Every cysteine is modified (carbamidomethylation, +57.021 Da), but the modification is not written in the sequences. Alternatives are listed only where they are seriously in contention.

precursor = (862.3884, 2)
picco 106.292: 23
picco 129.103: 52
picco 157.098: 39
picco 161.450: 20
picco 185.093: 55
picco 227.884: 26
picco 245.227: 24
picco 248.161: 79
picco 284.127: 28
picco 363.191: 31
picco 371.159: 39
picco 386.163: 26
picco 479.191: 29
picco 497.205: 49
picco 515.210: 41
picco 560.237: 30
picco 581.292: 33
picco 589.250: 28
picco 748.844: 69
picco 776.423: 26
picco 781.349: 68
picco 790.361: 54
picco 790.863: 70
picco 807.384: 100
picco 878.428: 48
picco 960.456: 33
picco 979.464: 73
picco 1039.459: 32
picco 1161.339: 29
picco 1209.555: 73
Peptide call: SGPSGETETAPEAFDTK (very high, 99%)
Elemental formula: C72H110N18O31
Theoretical neutral mass: 1722.7584 Da
Backbone bonds with an ion: 9 of 16
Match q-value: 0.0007
Neutral mass: 1722.762 Da
Residues whose order the peaks leave open: S1-G2, P3-G5, T7-E8, P11-E12, A13-F14, T16-K17
Peaks accounted for:
ion	m/z
y2	248.16
y3	363.19
y5	581.29
y7	807.38
y8	878.43
y9	979.46
y11	1209.56
y15²⁺	790.36
b5	386.16
b6	515.21
y1-H2O	129.10
y15-H2O²⁺	781.35
b6-H2O	497.21
PS-CO internal	157.10
PS internal	185.09
PSGE internal	371.16
PEAFD internal	560.24
y15²⁺ isotope	790.86

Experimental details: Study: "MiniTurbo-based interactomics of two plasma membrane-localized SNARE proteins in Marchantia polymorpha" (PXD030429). Species: Marchantia polymorpha. enzyme=trypsin. Measured on Q Exactive (HCD).